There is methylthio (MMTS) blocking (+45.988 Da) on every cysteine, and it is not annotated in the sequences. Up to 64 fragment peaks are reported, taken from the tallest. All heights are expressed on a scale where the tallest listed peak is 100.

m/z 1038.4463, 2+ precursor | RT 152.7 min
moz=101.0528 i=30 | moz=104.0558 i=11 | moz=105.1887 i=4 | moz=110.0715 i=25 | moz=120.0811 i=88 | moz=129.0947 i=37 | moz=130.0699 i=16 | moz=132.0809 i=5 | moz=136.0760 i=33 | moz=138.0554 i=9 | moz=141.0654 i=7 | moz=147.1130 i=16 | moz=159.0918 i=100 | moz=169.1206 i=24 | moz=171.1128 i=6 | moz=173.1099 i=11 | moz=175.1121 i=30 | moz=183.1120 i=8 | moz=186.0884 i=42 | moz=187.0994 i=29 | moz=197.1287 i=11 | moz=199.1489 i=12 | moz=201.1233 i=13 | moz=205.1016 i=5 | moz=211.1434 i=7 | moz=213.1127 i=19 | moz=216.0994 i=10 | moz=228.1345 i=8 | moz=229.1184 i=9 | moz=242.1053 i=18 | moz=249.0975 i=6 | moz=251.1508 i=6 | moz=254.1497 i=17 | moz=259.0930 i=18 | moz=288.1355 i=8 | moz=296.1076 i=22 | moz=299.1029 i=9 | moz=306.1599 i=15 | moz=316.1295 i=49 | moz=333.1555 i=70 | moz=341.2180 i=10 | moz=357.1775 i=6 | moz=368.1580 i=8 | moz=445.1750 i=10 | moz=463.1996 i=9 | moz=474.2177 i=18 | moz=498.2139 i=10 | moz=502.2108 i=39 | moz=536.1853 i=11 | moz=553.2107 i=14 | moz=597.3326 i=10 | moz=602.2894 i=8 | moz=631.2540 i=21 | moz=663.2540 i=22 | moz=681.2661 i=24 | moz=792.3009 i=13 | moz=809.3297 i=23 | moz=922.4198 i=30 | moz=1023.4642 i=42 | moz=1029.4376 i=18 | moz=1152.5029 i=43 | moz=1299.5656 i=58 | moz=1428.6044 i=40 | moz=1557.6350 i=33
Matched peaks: 147.1130: y1+; 296.1076: y2+; 553.2107: y4+; 681.2661: y5+; 809.3297: y6+; 922.4198: y7+; 1023.4642: y8+; 1152.5029: y9+; 1299.5656: y10+; 1428.6044: y11+; 1557.6350: y12+; 186.0884: b2+; 333.1555: b3+; 536.1853: y4-NH3+; 663.2540: y5-H2O+; 792.3009: y6-NH3+; 316.1295: b3-NH3+; 502.2108: b4-NH3+; 631.2540: b5-NH3+; 1029.4376: prec-H2O++; 259.0930: int. EE; 445.1750: int. WEE; 463.1996: int. FWE; 120.0811: imm F; 159.0918: imm W
Proposed sequence: QGFWEEFETLQQQECK [99%]
Mods: only the fixed ones | Molecular formula: C91H130N22O30S2 | Calculated monoisotopic mass: 2074.8765 Da | Mass error: +0.8 ppm | Explained intensity: 62% | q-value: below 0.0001 | Protein match: Tyrosine-protein phosphatase non-receptor type 11 (PTPN11, Q90687) | Taxon: Gallus gallus

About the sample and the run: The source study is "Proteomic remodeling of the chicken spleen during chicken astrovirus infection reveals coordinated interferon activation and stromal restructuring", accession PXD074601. Taxonomy: Gallus gallus. The study asks how chicken astrovirus infection, linked to white chick syndrome, changes the spleen proteome. Twenty-one-day-old specific-pathogen-free White Leghorn chickens were orally infected with the virus or given PBS, and spleens taken 4 days later were compared by label-free quantitative proteomics and integrated with earlier RNA-seq data. Proteolytic enzyme: trypsin. The measurements were made on Q Exactive.